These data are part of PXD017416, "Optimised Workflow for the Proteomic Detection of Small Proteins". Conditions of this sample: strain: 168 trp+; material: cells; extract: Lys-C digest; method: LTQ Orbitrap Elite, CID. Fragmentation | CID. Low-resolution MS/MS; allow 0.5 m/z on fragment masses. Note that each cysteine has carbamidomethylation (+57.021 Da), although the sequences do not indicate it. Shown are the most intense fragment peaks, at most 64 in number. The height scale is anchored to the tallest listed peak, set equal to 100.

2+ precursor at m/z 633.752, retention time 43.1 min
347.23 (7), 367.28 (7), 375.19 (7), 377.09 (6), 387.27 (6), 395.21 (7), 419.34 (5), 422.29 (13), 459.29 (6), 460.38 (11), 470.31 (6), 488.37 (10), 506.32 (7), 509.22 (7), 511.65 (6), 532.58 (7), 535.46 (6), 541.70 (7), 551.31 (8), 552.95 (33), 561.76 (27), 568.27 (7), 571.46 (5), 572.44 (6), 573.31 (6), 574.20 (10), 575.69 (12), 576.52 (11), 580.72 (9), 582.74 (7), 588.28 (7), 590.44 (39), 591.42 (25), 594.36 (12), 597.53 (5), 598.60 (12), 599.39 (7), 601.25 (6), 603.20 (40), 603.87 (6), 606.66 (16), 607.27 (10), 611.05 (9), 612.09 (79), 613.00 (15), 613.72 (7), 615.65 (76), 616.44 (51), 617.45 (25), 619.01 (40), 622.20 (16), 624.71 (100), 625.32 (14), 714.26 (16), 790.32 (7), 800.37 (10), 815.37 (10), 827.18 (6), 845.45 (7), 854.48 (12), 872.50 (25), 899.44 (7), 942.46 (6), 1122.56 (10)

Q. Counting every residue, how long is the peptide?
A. The peptide is 10 residues long.

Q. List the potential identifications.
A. [+43.0058]-TSYGTYEDCK
Match confidence: good, 85%
Next best: something else [speculative, 15%]

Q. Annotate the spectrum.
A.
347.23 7 unassigned
367.28 7 a_3
375.19 7 unassigned
377.09 6 unassigned
387.27 6 unassigned
395.21 7 b_3
419.34 5 unassigned
422.29 13 y_3
459.29 6 unassigned
460.38 11 unassigned
470.31 6 unassigned
488.37 10 unassigned
506.32 7 unassigned
509.22 7 unassigned
511.65 6 unassigned
532.58 7 unassigned
535.46 6 b_5-H2O
541.70 7 unassigned
551.31 8 y_4
552.95 33 unassigned
561.76 27 y_9²⁺
568.27 7 unassigned
571.46 5 unassigned
572.44 6 unassigned
573.31 6 unassigned
574.20 10 unassigned
575.69 12 unassigned
576.52 11 unassigned
580.72 9 unassigned
582.74 7 unassigned
588.28 7 unassigned
590.44 39 unassigned
591.42 25 unassigned
594.36 12 unassigned
597.53 5 unassigned
598.60 12 unassigned
599.39 7 unassigned
601.25 6 unassigned
603.20 40 unassigned
603.87 6 unassigned
606.66 16 unassigned
607.27 10 unassigned
611.05 9 unassigned
612.09 79 unassigned
613.00 15 unassigned
613.72 7 unassigned
615.65 76 unassigned
616.44 51 unassigned
617.45 25 unassigned
619.01 40 unassigned
622.20 16 unassigned
624.71 100 prec-H2O²⁺
625.32 14 unassigned
714.26 16 y_5
790.32 7 unassigned
800.37 10 unassigned
815.37 10 y_6
827.18 6 unassigned
845.45 7 b_7
854.48 12 y_7-H2O
872.50 25 y_7
899.44 7 unassigned
942.46 6 b_8-H2O
1122.56 10 y_9